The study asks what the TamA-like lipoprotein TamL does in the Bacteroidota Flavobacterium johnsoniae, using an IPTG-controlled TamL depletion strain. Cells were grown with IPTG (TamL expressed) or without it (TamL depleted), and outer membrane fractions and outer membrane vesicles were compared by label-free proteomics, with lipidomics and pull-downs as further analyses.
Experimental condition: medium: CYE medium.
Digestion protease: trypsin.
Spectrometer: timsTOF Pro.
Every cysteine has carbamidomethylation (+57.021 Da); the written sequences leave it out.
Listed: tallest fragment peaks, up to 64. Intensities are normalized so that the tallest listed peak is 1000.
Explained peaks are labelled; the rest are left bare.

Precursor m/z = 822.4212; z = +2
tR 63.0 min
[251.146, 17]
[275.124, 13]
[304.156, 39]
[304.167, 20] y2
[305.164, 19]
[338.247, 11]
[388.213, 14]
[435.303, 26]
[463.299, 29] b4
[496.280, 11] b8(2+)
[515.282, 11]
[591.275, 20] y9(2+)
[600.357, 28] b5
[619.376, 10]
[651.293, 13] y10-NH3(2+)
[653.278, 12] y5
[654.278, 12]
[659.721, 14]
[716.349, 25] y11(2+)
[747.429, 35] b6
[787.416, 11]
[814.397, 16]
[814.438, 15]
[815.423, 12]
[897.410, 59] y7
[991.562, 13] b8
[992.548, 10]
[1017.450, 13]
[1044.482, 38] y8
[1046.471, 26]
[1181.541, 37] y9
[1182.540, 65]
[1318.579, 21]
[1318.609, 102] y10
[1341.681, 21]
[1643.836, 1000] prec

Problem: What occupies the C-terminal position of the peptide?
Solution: R (arginine).

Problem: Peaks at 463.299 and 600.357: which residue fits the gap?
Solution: The gap amounts to 137.058; the matching residue is histidine (H) at residue mass 137.059.

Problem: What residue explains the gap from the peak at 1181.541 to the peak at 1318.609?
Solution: For a gap of 137.068, the match is histidine (H), with residue mass 137.059.

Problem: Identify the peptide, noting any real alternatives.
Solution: VLIHHFMLFSDER
P(correct): 0.99

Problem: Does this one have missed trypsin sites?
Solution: Count: 0.

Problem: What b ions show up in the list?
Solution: b4, b5, b6 and b8.